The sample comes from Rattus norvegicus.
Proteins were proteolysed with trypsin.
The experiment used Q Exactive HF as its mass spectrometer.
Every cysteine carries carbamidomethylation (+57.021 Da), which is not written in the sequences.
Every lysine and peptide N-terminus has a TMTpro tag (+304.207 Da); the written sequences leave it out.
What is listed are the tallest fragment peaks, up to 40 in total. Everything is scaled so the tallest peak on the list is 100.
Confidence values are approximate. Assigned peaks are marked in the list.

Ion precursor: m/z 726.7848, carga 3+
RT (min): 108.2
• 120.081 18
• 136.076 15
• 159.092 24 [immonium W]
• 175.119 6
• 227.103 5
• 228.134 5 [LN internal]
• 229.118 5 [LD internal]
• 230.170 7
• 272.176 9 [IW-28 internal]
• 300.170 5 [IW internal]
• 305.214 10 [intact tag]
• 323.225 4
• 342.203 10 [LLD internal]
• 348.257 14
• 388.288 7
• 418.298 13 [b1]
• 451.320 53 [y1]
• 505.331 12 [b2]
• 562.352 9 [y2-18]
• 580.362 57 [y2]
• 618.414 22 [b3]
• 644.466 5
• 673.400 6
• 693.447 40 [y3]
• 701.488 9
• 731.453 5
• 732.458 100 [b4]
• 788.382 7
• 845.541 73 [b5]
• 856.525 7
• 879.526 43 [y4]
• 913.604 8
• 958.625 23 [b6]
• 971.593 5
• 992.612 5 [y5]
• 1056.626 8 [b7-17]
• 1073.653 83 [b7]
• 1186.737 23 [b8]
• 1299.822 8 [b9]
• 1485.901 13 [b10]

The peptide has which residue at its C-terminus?
Lysine [K].

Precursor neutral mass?
2177.333 Da, obtained as 3 × (m/z − 1.00728).

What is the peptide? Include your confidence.
LSLNLLDLIWLEK
Confidence in the match: 99%
Could also be: nothing close

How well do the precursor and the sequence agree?
The m/z calculates to 726.7846, so the error is +0.2 ppm.

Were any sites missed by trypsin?
None.